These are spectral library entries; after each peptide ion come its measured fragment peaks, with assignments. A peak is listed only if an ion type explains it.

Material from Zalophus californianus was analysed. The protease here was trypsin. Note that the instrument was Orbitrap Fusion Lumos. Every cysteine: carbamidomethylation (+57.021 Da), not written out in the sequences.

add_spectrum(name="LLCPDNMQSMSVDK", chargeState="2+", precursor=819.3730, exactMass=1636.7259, mz_values=[147.11,199.18,227.18,262.14,274.12,327.13,359.21,361.21,373.12,387.21,448.24,458.17,487.16,579.28,586.23,626.27,666.32,673.27,697.28,706.29,777.35,794.38,925.42,1039.46,1154.49,1233.53,1234.53,1251.54,1411.57], intensity_values=[95,480,289,247,50,127,50,78,78,178,204,81,50,110,112,160,328,61,89,123,111,164,154,211,174,65,81,999,149], ann=["y1","a2","b2","y2","internal-LC","internal-PDN","a3","y3","internal-CPD","b3","y4","internal-PDNM","internal-CPDN","y5","internal-PDNMQ","y11^2","y6","internal-PDNMQS","y12-H2O^2","y12^2","y7-NH3","y7","y8","y9","y10","y11-H2O","y11-H2O M+1","y11","y12"])
Conf.: confident, 99%

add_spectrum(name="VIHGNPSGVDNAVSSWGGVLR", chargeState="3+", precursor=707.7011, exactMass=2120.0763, mz_values=[159.09,175.12,185.16,230.08,309.13,350.22,444.29,501.32,521.28,545.77,581.29,687.39,744.37,762.39,774.43,861.46,886.45,960.53,976.49,1090.54,1161.57], intensity_values=[118,185,56,77,54,73,61,282,163,67,114,194,49,165,260,999,89,315,161,87,164], ann=["imm W","y1","a2","internal-DN","internal-HGN","b3","y4","y5","b5","b11^2","b12^2","y6","b8-H2O","b8","y7","b9","y18^2","y9","b10","b11","b12"])
Conf.: confident, 99%

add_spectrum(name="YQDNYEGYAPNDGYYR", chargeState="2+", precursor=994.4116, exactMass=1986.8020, mz_values=[175.12,230.08,244.09,275.10,292.13,338.18,393.14,407.15,504.17,558.27,684.26,867.36,884.39,938.40,955.42,1118.49,1175.51,1286.55,1304.55,1467.62,1581.64,1696.67], intensity_values=[238,97,104,125,243,88,74,136,163,999,66,98,910,67,593,189,817,87,460,155,114,155], ann=["y1","internal-DN","internal-QD","b2-NH3","b2","y2","internal-DNY","b3","b4-NH3","y4","b5","y7-NH3","y7","y8-NH3","y8","y9","y10","y11-H2O","y11","y12","y13","y14"])
Conf.: confident, 99%

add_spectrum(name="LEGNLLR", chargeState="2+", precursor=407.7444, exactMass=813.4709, mz_values=[102.06,158.09,172.07,175.12,215.14,243.14,271.18,283.11,285.16,288.21,301.12,384.26,401.29,498.31,515.33,555.33,572.36,683.39,701.40], intensity_values=[101,49,83,331,486,125,91,52,136,112,58,34,56,32,45,52,999,98,588], ann=["imm E","y1-NH3","internal-GN","y1","a2","b2","y2-NH3","internal-EGN-H2O","internal-GNL","y2","internal-EGN","y3-NH3","y3","y4-NH3","y4","y5-NH3","y5","y6-H2O","y6"])
Conf.: confident, 99%